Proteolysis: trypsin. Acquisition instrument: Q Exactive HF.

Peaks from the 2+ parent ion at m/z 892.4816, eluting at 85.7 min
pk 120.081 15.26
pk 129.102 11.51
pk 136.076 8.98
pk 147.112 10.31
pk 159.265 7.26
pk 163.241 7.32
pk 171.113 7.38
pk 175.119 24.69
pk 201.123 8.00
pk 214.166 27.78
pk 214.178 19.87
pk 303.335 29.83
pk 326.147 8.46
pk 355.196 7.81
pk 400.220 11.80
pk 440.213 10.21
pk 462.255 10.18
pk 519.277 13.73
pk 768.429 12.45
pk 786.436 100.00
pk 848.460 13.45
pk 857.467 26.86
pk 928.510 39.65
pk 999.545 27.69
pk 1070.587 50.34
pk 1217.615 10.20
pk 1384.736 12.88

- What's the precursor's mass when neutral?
  Taking the proton mass 1.00728 off the m/z and then multiplying by 2 gives 1782.949 Da.

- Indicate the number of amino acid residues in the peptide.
  Number of residues: 21.

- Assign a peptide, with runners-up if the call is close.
  GLSAAGSGIAAAAPGIGDSIK (confidence 0.99)

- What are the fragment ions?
  y8	786.436
y12	1070.587
y10	928.510
y11	999.545
y9	857.467
y5	519.277
y16	1384.736
y8-H2O	768.429
b5	400.220
y1-H2O	129.102
y1	147.112
int. PGIGD	440.213
y4	462.255
int. LS	201.123
b2	171.113

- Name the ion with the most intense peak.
  Peak m/z 786.436 -> y8: the last 8 residues (PGIGDSIK), charge 1+.